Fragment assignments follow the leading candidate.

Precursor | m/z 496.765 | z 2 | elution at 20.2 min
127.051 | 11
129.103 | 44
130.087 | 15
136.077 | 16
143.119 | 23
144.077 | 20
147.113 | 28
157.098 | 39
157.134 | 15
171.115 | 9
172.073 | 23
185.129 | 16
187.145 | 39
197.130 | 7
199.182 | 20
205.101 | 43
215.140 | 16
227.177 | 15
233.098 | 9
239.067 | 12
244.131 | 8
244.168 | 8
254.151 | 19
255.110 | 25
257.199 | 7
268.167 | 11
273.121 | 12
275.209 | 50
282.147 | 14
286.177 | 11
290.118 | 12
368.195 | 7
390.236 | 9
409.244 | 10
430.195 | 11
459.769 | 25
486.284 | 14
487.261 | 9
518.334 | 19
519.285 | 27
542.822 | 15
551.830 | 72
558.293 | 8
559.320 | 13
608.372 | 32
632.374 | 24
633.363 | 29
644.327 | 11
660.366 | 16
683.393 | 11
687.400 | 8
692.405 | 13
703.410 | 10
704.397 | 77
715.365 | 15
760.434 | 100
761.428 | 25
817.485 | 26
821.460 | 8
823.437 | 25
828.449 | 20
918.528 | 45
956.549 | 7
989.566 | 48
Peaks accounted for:
| m/z | ion |
|---|---|
| 519.285 | y5 |
| 632.374 | y6 +L |
| 703.410 | y7 +A |
| 760.434 | y8 +G |
| 233.098 | b2 +TM |
| 290.118 | b3 +G |
| 205.101 | a2 |
Candidate peptides:
#1 TMGALSVTGR - good
Formula: C40H73N13O14S | Theoretical neutral mass: 991.5121 Da | Matched intensity: 16% | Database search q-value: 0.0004 | Precursor neutral mass: 991.515 Da | Order not shown by the fragments: T1-M2, S6-R10
Another precursor seems to contribute: NGTILATIADKDKK, 3+, precursor 496.62. Ions: y1 147.113, b2 172.073, b3 273.121, y2 275.209, y3 390.236, y4 518.334, y5 633.363, y6 704.397, y7 817.485, y8 918.528, y9 989.566

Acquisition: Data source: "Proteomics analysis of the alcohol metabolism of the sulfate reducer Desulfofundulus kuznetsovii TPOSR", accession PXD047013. Species of origin: Desulfofundulus sp. TPOSR. Conditions of this sample: strain: TPOSR (DSM 110707); genome: GCF_011393055.1; material: cells; treatment: lactate (20 mM) as electron donor; time: mid-exponential phase. The protein sample was treated with trypsin for digestion. The instrument was Orbitrap Exploris 480, and the fragmentation method was HCD.